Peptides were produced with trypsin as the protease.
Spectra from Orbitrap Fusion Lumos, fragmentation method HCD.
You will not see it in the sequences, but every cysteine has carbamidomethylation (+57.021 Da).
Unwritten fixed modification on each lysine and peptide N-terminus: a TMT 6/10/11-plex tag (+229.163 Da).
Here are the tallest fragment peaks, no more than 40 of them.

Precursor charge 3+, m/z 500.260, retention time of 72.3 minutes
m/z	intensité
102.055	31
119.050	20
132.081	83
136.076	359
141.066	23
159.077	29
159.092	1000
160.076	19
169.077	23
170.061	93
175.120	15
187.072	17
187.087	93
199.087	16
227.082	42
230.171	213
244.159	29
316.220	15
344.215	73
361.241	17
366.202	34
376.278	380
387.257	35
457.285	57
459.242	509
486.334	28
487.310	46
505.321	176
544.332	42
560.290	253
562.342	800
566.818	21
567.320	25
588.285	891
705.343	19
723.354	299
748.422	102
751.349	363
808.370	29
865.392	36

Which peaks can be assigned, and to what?
y1 +K 376.278, y2 +E 505.321, y3 +G 562.342, y4 +W 748.422, b1 +N 344.215, b2 +D 459.242, b3 +E 588.285, b4 +Y 751.349, y2-H2O 487.310, y2-H2O++ 244.159, y3-H2O 544.332, y4-NH3++ 366.202, a1 316.220, a3 560.290, a4 723.354, internal-GE-CO 159.077, internal-GE 187.072, E immonium 102.055, Y immonium 136.076, W immonium 159.092, whole tag 230.171

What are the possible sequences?
NDEYWGEK
Posterior probability: 99%
Alternative assignments: -

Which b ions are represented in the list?
b1, b2, b3 and b4.

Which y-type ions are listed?
y1, y2, y3 and y4.

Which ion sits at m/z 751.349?
Peak at m/z 751.349, assigned b4: the first 4 residues (NDEY), charge 1+.

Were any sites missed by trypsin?
No.